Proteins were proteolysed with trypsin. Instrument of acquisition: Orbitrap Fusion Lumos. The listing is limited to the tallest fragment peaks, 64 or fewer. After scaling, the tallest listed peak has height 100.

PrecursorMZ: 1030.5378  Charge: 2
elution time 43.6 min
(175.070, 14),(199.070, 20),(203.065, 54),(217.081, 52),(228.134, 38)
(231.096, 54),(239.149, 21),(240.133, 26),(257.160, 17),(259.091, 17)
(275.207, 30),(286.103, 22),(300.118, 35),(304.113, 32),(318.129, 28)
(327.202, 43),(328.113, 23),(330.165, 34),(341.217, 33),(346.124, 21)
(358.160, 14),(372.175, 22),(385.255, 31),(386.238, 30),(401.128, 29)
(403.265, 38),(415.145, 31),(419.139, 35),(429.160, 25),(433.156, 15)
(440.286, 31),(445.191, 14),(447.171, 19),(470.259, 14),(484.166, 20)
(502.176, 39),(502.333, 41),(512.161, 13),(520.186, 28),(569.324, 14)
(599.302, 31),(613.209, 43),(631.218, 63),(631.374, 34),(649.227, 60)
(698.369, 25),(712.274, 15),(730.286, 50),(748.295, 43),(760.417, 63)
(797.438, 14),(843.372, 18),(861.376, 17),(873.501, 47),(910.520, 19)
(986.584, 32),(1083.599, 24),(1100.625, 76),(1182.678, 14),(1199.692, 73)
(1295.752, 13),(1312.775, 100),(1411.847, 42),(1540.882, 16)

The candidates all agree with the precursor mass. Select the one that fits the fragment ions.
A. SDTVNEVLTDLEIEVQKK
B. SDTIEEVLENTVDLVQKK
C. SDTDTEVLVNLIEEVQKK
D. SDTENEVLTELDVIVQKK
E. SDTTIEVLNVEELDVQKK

Answer: C, SDTDTEVLVNLIEEVQKK.

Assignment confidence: near certain
Identified fragments: 175.070 = a2; 199.070 = int. DT-H2O; 203.065 = b2; 217.081 = int. DT; 228.134 = int. NL; 231.096 = int. TE; 257.160 = int. QK; 259.091 = int. EE; 275.207 = y2; 286.103 = b3-H2O; 300.118 = int. TDT-H2O; 304.113 = b3; 318.129 = int. TDT; 327.202 = int. LVN; 328.113 = int. DTE-H2O; 330.165 = int. TEV; 341.217 = int. NLI; 346.124 = int. DTE; 358.160 = int. EEV; 372.175 = int. IEE; 385.255 = y3-H2O; 386.238 = y3-NH3; 401.128 = b4-H2O; 403.265 = y3; 419.139 = b4; 433.156 = int. DTDT; 440.286 = int. LVNL; 445.191 = int. DTEV; 447.171 = int. TDTE; 470.259 = int. NLIE; 502.176 = b5-H2O; 502.333 = y4; 520.186 = b5; 631.218 = b6-H2O; 631.374 = y5; 649.227 = b6; 730.286 = b7-H2O; 748.295 = b7; 760.417 = y6; 843.372 = b8-H2O; 861.376 = b8; 873.501 = y7; 986.584 = y8; 1083.599 = y9-NH3; 1100.625 = y9; 1199.692 = y10; 1295.752 = y11-NH3; 1312.775 = y11; 1411.847 = y12; 1540.882 = y13